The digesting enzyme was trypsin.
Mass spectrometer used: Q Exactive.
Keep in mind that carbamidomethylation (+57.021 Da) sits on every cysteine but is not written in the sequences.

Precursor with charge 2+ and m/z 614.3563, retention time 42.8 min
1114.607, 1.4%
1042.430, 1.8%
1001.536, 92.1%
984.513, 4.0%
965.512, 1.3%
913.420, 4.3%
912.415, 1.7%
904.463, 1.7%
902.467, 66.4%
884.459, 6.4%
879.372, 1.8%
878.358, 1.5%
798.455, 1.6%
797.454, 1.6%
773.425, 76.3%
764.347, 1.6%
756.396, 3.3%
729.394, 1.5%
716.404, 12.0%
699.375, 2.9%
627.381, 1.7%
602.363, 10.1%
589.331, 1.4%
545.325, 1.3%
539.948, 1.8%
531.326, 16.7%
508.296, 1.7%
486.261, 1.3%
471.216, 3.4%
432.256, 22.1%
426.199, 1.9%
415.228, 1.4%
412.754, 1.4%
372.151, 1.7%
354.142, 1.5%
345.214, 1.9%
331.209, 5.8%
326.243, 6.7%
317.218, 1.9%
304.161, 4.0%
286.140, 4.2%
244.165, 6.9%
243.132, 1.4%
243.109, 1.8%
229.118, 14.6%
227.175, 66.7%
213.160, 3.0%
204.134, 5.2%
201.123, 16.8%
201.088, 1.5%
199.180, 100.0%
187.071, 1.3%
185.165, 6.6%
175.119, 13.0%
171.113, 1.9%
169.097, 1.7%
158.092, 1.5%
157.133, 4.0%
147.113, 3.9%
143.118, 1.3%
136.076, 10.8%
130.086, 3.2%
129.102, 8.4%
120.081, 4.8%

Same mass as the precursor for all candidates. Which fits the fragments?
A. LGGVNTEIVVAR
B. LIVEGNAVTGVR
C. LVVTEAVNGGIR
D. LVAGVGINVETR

It's B: LIVEGNAVTGVR. b and y ions matched to peaks: 4 for A, 11 for B, 5 for C and 4 for D.

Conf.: very high, 99%
Fragment assignments: {"y1 +R": 175.119, "y3 +GV": 331.209, "y4 +T": 432.256, "y5 +V": 531.326, "y6 +A": 602.363, "y7 +N": 716.404, "y8 +G": 773.425, "y9 +E": 902.467, "y10 +V": 1001.536, "b2 +LI": 227.175, "b3 +V": 326.243, "y1-NH3": 158.092, "y4-NH3": 415.228, "y7-NH3": 699.375, "y8-NH3": 756.396, "y9-H2O": 884.459, "y10-NH3": 984.513, "a2": 199.180, "AV-CO internal": 143.118, "AV internal": 171.113, "IV-CO internal": 185.165, "EG internal": 187.071, "VT internal": 201.123, "IV internal": 213.160, "VE internal": 229.118, "GNA internal": 243.109, "VEG internal": 286.140, "EGNA internal": 372.151}